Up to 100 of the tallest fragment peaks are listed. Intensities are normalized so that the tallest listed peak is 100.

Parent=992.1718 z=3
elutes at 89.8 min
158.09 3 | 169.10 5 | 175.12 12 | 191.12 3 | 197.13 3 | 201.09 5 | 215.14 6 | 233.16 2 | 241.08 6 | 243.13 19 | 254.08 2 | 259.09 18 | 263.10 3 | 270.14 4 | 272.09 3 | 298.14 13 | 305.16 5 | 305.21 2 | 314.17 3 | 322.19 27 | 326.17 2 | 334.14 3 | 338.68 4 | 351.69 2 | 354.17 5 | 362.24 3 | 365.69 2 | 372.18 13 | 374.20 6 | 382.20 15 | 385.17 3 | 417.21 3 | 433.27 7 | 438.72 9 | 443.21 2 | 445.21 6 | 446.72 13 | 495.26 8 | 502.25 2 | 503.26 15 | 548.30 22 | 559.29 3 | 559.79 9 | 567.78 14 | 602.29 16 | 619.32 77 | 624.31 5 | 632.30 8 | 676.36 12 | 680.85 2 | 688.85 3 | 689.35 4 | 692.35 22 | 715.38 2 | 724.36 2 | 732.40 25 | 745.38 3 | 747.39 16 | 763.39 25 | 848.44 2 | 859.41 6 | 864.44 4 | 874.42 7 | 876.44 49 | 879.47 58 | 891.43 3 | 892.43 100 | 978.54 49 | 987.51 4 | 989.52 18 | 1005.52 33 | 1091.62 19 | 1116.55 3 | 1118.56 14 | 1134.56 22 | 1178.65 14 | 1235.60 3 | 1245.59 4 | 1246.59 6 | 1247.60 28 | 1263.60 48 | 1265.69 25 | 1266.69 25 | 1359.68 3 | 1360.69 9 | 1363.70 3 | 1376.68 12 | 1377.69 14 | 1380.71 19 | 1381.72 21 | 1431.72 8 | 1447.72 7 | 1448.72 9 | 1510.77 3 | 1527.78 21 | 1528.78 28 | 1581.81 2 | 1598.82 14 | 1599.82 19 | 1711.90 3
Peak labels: nothing assigned
Call: unidentified

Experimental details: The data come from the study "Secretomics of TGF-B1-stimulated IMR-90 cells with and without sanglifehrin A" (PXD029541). The sample is from Homo sapiens. Conditioned medium (secretome) of IMR-90 fibroblasts; trypsin digestion, TMT labelling, pooling and fractionation; LC-MS/MS on an Orbitrap Fusion Lumos. Sample conditions: strain: IMR-90; material: lung fibroblast culture supernatant (secretome); method: TMT multiplexed, Orbitrap Fusion Lumos; extract: tryptic peptides. The peptides come from proteins digested with trypsin.